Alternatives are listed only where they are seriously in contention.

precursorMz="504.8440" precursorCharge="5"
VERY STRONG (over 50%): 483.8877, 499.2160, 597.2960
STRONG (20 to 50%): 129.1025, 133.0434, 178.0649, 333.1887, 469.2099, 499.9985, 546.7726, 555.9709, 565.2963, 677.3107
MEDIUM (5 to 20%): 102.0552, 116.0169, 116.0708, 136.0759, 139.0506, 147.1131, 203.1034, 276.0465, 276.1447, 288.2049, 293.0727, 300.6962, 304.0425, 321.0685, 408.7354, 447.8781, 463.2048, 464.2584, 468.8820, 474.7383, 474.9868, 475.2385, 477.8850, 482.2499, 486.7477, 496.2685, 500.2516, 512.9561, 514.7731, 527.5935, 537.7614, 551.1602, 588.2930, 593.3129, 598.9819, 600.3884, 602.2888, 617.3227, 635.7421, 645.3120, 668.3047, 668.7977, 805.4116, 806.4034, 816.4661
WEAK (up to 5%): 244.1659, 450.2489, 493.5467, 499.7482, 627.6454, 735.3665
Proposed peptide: TKDYAGDTAQTSKDYAGDAAQKSK 60%
Measured neutral mass: 2519.184 Da
Fragment matches:
y1-H2O+ 129.10
immonium Y 136.08
y1+ 147.11
y14++ 735.37

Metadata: Conditions of this sample: material: tempeh; extract: SDS lysate, S-Trap tryptic peptides. Protease: trypsin. Instrument and fragmentation method: Orbitrap Exploris 480, HCD.